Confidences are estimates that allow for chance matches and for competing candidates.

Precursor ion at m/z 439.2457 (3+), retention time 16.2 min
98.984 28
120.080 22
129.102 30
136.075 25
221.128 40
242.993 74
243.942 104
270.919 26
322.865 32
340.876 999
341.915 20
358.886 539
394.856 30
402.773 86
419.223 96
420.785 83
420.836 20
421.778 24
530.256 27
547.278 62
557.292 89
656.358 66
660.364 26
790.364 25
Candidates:
#1 KVEEAVLQSQGK 90%
Chemical formula: C56H98N16O20
Error: +0.7 ppm
Bonds covered: 4 of 11
Protein match: Nuclear GTP-binding protein NUG1 (NUG1, P40010)
Protein's organism: Saccharomyces cerevisiae
Neutral mass: 1314.715 Da
Residues the ladder does not order: K1-A5, S9-K12
Annotation:
419.22: y4
557.29: b5
656.36: b6
547.28: y5
129.10: y1-H2O
530.26: y5-NH3
660.36: y6

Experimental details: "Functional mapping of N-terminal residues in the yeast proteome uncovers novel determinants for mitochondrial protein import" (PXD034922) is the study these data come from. Organism of origin: Saccharomyces cerevisiae. Cleaved with trypsin. MS2 spectra: HCD, acquired on Q Exactive.